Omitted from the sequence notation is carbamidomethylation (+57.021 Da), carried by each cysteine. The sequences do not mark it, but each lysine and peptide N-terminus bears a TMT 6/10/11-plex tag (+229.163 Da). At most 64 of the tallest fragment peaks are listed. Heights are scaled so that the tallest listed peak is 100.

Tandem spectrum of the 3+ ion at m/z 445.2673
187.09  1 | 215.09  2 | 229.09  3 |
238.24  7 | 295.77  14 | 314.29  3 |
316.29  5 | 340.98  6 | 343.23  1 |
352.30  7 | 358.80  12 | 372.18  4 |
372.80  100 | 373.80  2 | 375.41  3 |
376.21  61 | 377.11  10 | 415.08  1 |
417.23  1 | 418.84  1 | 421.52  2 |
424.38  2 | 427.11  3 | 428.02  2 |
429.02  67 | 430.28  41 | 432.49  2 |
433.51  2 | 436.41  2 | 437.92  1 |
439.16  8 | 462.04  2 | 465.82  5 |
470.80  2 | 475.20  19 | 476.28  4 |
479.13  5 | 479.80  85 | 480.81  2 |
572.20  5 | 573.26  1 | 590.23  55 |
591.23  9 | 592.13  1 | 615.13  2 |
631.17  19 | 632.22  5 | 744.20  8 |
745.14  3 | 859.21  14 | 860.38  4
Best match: SQWLDVK, 0.99
Modifications: only the fixed ones | Formula: C56[13C]8H102N12[15N]2O16 | Calculated monoisotopic mass: 1332.7807 Da | Share of listed intensity explained: 77% | Neutral mass: 1332.780 Da | Residues the ladder does not order: S1-W3
Assignments:
ion	m/z
b4^2	372.80
b6^2	479.80
y1	376.21
y3	590.23
b5^2	430.28
y2	475.20
b3	631.17
y3^2	295.77
b5	859.21
y1 M+1	377.11
y3 M+1	591.23
prec-H2O^3	439.16
b4	744.20
y4^2	352.30
y2^2	238.24
y3-H2O	572.20
b3 M+1	632.22
y2 M+1	476.28
b5 M+1	860.38
b2-H2O	427.11
b4 M+1	745.14
y3-H2O M+1	573.26

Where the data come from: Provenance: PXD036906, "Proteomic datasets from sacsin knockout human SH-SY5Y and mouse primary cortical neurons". The analysed material came from Mus musculus. Digestion was done with trypsin. Note that fragmentation was by CID. Fragment m/z values are accurate only to about 0.5.